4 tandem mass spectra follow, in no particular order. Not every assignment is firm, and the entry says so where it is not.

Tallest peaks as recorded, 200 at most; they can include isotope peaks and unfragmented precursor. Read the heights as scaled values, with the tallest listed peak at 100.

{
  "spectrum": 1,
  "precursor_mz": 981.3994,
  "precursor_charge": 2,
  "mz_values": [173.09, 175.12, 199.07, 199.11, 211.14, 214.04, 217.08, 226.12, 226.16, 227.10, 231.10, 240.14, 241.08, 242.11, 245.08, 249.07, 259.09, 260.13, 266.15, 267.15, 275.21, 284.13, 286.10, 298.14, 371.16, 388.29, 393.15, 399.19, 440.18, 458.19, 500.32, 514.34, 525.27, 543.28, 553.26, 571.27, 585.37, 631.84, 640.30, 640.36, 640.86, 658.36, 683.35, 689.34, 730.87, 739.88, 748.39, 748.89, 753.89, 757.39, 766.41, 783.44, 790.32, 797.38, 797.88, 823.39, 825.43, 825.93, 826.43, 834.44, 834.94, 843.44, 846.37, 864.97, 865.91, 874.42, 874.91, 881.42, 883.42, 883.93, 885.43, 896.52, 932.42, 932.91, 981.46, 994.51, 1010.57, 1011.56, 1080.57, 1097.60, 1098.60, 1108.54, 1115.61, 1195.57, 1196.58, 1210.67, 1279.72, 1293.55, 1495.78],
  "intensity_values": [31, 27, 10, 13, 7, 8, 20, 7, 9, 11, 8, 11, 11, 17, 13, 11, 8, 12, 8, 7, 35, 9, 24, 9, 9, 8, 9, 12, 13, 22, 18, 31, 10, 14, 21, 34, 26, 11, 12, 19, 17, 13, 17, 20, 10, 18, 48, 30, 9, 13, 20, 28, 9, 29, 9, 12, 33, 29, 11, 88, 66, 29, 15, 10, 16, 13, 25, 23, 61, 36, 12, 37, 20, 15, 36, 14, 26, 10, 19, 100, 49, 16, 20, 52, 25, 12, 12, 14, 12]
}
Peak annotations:
b2: 173.09
b3-H2O: 242.11
b3: 260.13
y2: 275.21
b4-H2O: 371.16
y3: 388.29
b5-H3PO4: 458.19
y5-H3PO4: 514.34
b6-H3PO4: 571.27
y6-H3PO4: 585.37
y6: 683.35
y15-H3PO4(2+): 846.37
y8-H3PO4: 881.42
b9-H3PO4: 885.43
parent-H3PO4(2+): 932.42
parent-H3PO4(2+) isotope: 932.91
y9-H3PO4: 994.51
y10-H3PO4: 1108.54
y11-H3PO4: 1195.57
y11-H3PO4 isotope: 1196.58
y11: 1293.55
Leading candidate: TASES[Phospho]ISNLS[Phospho]EAGS[Phospho]IKK (medium, 80%); or TAS[Phospho]ESISNLS[Phospho]EAGS[Phospho]IKK (very low, 15%)
Too few site-determining ions to place the modification firmly.

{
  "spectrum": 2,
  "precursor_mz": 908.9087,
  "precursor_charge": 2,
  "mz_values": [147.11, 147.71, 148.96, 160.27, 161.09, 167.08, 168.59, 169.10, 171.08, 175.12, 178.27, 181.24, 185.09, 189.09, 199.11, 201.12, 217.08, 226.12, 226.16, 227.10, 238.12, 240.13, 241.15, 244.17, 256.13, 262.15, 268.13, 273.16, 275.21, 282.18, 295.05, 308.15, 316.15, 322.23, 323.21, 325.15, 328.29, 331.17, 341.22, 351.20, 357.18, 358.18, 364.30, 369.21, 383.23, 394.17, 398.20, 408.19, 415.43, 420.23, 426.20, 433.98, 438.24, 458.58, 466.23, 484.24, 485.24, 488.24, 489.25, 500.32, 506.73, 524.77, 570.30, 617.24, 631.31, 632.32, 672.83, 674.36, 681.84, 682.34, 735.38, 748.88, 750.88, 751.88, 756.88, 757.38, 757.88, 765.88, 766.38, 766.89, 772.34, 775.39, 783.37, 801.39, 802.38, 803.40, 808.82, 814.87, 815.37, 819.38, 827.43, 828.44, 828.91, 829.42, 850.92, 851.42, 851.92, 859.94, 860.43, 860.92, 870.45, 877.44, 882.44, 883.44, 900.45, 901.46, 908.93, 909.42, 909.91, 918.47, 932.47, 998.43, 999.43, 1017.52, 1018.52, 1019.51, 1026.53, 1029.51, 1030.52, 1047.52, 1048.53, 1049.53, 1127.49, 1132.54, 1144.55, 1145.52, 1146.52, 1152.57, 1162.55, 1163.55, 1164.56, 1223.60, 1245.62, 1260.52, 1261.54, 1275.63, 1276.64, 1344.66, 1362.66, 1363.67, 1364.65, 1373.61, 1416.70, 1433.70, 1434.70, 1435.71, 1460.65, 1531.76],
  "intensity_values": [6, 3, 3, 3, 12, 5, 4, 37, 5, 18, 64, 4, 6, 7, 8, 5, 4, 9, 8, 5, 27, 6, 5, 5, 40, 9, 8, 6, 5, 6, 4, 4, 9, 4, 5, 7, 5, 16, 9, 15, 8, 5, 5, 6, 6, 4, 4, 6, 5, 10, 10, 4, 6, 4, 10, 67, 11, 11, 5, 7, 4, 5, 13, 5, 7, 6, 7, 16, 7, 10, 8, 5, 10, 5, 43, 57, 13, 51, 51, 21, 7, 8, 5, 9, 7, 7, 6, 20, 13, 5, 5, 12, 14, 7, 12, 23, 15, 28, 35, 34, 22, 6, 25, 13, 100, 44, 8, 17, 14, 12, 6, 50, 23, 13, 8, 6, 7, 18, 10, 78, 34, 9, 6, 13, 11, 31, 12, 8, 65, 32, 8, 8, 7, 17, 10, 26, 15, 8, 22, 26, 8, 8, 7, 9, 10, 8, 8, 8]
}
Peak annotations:
a2: 161.09
SP-H2O internal: 167.08
PA internal: 169.10
b2-H2O: 171.08
y1: 175.12
SP internal: 185.09
b2: 189.09
PE-CO internal: 199.11
SL internal: 201.12
ES internal: 217.08
PE internal: 227.10
SPA-H2O internal: 238.12
SPA internal: 256.13
y2: 262.15
b3-H2O: 268.13
SLD internal: 316.15
y3-H3PO4: 331.17
b4: 357.18
PASL internal: 369.21
b5-H2O: 426.20
PASLD internal: 484.24
PASLD internal isotope: 485.24
PESQK internal: 570.30
PASLDF internal: 631.31
y6-H3PO4: 674.36
y12-H3PO4(2+): 681.84
y12-H3PO4(2+) isotope: 682.34
y14-H3PO4(2+): 765.88
y14-H3PO4(2+) isotope: 766.38
y14-H3PO4(2+) 2nd isotope: 766.89
y6: 772.34
b8-H2O: 801.39
b8-H2O isotope: 802.38
y7-H3PO4: 803.40
y14(2+): 814.87
y14(2+) isotope: 815.37
b8: 819.38
parent-H3PO4(2+): 859.94
parent-H3PO4(2+) isotope: 860.43
parent-H3PO4(2+) 2nd isotope: 860.92
y8-H3PO4: 900.45
y8-H3PO4 isotope: 901.46
y8: 998.43
y8 isotope: 999.43
y9-H3PO4: 1047.52
y9-H3PO4 isotope: 1048.53
y9-H3PO4 2nd isotope: 1049.53
y9-H2O: 1127.49
y9: 1145.52
y9 isotope: 1146.52
y10-H3PO4: 1162.55
y10-H3PO4 isotope: 1163.55
y10-H3PO4 2nd isotope: 1164.56
y10: 1260.52
y10 isotope: 1261.54
y11-H3PO4: 1275.63
y11-H3PO4 isotope: 1276.64
y12-H3PO4: 1362.66
y12-H3PO4 isotope: 1363.67
y12-H3PO4 2nd isotope: 1364.65
y11: 1373.61
y13-H3PO4: 1433.70
y13-H3PO4 isotope: 1434.70
y13-H3PO4 2nd isotope: 1435.71
y12: 1460.65
Leading candidate: TSPASLDFPESQKS[Phospho]SR (medium, 80%); or TSPASLDFPESQKSS[Phospho]R (very low, 15%)
Too few site-determining ions to place the modification firmly.

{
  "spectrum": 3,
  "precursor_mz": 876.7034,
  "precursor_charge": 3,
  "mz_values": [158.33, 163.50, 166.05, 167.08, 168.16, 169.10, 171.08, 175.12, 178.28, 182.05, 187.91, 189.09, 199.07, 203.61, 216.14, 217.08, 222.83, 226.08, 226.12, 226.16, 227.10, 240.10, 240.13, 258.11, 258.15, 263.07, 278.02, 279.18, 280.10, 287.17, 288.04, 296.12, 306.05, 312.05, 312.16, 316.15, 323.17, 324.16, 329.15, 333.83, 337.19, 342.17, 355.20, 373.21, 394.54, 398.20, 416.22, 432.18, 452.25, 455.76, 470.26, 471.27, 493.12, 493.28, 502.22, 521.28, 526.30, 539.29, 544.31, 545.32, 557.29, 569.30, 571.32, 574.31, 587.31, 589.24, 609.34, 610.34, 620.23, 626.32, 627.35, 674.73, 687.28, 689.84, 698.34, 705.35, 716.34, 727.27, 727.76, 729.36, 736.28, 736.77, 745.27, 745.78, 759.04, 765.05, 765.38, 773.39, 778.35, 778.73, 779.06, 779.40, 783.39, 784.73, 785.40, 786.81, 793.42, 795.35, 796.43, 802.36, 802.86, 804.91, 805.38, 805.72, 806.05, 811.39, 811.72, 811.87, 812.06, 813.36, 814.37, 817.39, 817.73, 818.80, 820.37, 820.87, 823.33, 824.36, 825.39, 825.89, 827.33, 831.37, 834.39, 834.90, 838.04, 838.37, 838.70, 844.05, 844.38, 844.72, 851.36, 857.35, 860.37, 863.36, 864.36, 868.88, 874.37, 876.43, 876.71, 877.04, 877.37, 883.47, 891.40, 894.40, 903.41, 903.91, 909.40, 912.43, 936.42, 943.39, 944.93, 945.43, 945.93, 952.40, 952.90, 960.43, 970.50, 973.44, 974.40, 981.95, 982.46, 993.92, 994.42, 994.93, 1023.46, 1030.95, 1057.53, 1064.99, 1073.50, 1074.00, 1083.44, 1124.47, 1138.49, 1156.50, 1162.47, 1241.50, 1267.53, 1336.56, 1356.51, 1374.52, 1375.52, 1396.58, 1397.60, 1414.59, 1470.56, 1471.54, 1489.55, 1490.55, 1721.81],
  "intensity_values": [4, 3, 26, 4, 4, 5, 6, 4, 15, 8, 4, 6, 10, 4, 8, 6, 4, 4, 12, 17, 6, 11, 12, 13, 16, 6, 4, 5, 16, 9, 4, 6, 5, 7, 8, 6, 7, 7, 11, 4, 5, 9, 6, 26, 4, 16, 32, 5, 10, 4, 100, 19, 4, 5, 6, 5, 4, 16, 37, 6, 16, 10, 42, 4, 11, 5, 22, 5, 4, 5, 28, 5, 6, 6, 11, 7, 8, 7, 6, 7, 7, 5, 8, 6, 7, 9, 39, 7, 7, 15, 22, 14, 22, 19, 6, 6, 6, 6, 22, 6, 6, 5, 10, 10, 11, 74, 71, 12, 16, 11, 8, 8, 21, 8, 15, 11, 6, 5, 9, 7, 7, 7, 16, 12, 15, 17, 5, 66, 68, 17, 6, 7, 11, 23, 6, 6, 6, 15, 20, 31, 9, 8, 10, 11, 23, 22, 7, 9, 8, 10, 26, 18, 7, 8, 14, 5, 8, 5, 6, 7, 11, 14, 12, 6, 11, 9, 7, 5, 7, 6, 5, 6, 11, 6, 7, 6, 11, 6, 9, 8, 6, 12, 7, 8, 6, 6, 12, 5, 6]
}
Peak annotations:
SK internal: 216.14
PK internal: 226.16
EP internal: 227.10
y2-H2O: 258.15
b3: 287.17
PPE internal: 324.16
y3-H2O: 355.20
y3: 373.21
b4-H2O: 398.20
b4: 416.22
y7(2+): 432.18
y4-H2O: 452.25
y4: 470.26
y4 isotope: 471.27
KEED internal: 502.22
b5-H2O: 526.30
y5-H3PO4: 539.29
b5: 544.31
b5 isotope: 545.32
b6-H3PO4: 627.35
b13-H3PO4(2+): 705.35
y7-H3PO4: 765.38
b15-H3PO4(2+): 834.39
b15-H3PO4(2+) isotope: 834.90
parent-H3PO4(3+): 844.05
parent-H3PO4(3+) isotope: 844.38
parent-H3PO4(3+) 2nd isotope: 844.72
y7: 863.36
y7 isotope: 864.36
b15-H2O(2+): 874.37
parent(3+): 876.71
parent(3+) isotope: 877.04
parent(3+) 2nd isotope: 877.37
b8-H2O: 891.40
y16-H3PO4(2+): 903.41
y16-H3PO4(2+) isotope: 903.91
b8: 909.40
y16-H2O(2+): 943.39
y16(2+): 952.40
y16(2+) isotope: 952.90
y8-H2O: 974.40
y17-H3PO4(2+): 993.92
y17-H3PO4(2+) isotope: 994.42
y17-H3PO4(2+) 2nd isotope: 994.93
y9-H3PO4: 1023.46
b18-H3PO4(2+): 1030.95
y10-H3PO4: 1138.49
y19-H2O(2+): 1162.47
b21(2+): 1241.50
y11-H3PO4: 1267.53
y12-H3PO4: 1396.58
y12-H3PO4 isotope: 1397.60
Leading candidate: ASKEKT[Phospho]PSPKEEDEEPES[Phospho]PPEK (fairly high, 85%); or ASKEKTPS[Phospho]PKEEDEEPES[Phospho]PPEK (very low, 5%); or ASKEKT[Phospho]PS[Phospho]PKEEDEEPESPPEK (very low, 5%)
Too few site-determining ions to place the modification firmly.
Chemical formula: C104H168N26O49P2
Error: -1.7 ppm
Bonds covered: 9 of 21
Order not shown by the fragments: A1-K3, P7-S8, P9-E15, P16-S18, P20-E21

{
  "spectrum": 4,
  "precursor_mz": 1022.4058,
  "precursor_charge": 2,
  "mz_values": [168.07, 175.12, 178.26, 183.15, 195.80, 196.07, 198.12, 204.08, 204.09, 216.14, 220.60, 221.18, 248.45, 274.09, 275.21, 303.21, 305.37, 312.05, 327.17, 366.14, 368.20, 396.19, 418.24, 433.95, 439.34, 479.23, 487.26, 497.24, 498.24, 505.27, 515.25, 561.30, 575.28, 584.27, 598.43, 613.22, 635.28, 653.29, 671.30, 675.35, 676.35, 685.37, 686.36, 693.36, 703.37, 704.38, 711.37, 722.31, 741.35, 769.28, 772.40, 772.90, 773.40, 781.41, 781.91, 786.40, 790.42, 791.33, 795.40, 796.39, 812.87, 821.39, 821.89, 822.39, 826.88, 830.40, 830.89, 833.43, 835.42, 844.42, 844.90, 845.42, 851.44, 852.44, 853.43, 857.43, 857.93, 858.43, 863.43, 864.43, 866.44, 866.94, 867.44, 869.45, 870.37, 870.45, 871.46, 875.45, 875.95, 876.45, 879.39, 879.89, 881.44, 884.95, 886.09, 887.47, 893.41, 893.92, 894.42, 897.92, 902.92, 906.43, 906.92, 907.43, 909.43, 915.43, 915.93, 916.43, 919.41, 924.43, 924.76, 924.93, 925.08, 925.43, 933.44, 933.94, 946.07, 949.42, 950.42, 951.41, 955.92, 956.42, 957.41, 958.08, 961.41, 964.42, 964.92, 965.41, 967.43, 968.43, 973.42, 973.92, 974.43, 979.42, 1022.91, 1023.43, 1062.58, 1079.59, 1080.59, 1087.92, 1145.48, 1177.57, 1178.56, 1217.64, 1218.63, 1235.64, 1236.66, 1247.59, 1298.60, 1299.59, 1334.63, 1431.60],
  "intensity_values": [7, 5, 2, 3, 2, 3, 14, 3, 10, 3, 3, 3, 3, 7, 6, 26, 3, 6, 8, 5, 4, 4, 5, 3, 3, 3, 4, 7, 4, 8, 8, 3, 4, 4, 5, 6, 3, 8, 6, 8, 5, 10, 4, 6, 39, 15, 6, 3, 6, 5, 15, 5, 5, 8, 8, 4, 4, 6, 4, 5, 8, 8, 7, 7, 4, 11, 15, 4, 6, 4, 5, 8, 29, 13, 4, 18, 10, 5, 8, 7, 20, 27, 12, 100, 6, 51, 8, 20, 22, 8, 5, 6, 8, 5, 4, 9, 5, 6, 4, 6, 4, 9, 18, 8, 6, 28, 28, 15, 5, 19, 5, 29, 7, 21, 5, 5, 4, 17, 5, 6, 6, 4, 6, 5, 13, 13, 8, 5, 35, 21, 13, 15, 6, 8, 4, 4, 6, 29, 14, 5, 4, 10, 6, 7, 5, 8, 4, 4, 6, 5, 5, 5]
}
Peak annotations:
y2: 303.21
y3: 418.24
y4-H2O: 487.26
y4: 505.27
b5-H3PO4: 515.25
b5: 613.22
y6-H2O: 685.37
y6-H2O isotope: 686.36
y6: 703.37
y6 isotope: 704.38
b7-H3PO4: 769.28
y7-H3PO4: 772.40
y7-H3PO4 isotope: 773.40
y8-H3PO4: 869.45
y7: 870.37
y8-H3PO4 isotope: 870.45
y8-H3PO4 2nd isotope: 871.46
y15-H3PO4(2+): 879.39
y15-H3PO4(2+) isotope: 879.89
y8-H2O: 949.42
y8-H2O isotope: 950.42
y8-H2O 2nd isotope: 951.41
y8: 967.43
y8 isotope: 968.43
parent-H3PO4(2+): 973.42
parent-H3PO4(2+) isotope: 973.92
parent-H3PO4(2+) 2nd isotope: 974.43
b9-H3PO4: 979.42
y10-H3PO4: 1079.59
y10-H3PO4 isotope: 1080.59
y10: 1177.57
y10 isotope: 1178.56
y12: 1431.60
Leading candidate: TSS[Phospho]KESS[Phospho]PIPS[Phospho]PTSDRK (low, 40%); or TSS[Phospho]KES[Phospho]SPIPS[Phospho]PTSDRK (very low, 25%); or T[Phospho]SSKESS[Phospho]PIPS[Phospho]PTSDRK (very low, 15%); or TS[Phospho]SKESS[Phospho]PIPS[Phospho]PTSDRK (very low, 5%)
Too few site-determining ions to place the modification firmly.

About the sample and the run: Species listed for the study: Saccharomyces cerevisiae and Homo sapiens. The mass spectrometer used for acquisition was Orbitrap Fusion Lumos.